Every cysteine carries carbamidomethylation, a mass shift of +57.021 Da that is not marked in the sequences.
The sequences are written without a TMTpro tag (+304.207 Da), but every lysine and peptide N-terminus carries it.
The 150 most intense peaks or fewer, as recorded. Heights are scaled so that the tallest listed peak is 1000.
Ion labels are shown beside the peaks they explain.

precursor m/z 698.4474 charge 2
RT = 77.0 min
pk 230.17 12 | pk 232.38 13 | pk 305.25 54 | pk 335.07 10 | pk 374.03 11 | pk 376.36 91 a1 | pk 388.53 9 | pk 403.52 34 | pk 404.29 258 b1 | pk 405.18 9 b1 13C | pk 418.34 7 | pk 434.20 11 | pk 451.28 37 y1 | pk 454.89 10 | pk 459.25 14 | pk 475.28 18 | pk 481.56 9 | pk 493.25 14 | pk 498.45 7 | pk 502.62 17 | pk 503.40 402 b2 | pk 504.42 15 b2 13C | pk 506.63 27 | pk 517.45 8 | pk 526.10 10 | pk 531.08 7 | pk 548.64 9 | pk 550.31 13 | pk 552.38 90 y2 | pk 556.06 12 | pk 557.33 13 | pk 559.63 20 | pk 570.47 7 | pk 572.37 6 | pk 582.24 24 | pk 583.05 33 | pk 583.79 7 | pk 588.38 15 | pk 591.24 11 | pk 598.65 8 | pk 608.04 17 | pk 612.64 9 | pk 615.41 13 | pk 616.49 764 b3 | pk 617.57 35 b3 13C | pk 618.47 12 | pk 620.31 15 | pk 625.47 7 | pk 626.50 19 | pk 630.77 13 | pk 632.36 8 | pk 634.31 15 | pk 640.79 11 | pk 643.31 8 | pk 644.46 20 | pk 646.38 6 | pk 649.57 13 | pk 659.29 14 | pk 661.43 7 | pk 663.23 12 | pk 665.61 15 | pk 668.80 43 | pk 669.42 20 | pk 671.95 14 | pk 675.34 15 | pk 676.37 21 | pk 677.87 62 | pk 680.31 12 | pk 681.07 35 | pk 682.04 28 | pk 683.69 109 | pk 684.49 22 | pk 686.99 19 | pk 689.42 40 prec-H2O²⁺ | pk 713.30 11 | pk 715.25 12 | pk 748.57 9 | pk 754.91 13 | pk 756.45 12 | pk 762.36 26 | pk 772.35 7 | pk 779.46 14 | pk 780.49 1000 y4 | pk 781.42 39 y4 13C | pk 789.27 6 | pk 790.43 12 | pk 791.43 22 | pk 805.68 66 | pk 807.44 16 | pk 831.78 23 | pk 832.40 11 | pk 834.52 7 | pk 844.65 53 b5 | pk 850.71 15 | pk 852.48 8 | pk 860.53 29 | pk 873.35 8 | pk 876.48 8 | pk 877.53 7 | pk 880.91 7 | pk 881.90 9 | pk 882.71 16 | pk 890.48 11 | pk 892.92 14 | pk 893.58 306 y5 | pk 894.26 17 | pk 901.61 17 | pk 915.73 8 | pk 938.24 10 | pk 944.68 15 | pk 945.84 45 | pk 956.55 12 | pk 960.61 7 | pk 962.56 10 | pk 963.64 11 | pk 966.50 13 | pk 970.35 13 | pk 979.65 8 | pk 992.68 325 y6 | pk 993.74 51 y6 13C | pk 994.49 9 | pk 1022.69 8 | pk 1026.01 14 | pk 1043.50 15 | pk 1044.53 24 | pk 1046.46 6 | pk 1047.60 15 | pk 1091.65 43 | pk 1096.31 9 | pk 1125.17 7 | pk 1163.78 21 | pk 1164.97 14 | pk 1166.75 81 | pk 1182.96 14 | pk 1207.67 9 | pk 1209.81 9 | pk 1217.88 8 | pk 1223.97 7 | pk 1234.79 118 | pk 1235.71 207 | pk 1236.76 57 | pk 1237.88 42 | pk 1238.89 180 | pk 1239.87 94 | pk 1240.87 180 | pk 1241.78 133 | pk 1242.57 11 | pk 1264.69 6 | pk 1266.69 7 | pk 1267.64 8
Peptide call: VVLPMTK
Probability correct: 99%
Modified residues: only the fixed ones
Theoretical neutral mass: 1394.8816 Da
Mass error: -1.0 ppm
Explained intensity: 54%
Protein: Ran-binding protein 6 (RANBP6, O60518)
Measured neutral mass: 1394.880 Da
Order not fixed by the main ion series: P4-M5

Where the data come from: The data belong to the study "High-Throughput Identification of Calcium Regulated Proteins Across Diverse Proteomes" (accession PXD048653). The biological material was derived from Homo sapiens. The sample: strain: HEK293T; material: cell lysate, soluble fraction after heating; treatment: thermal gradient 42-62 °C (PISA); fraction: 3. The proteins underwent trypsin digestion. Which instrument and fragmentation? Orbitrap Eclipse and CID. The fragment scans are low resolution (about ±0.5 m/z).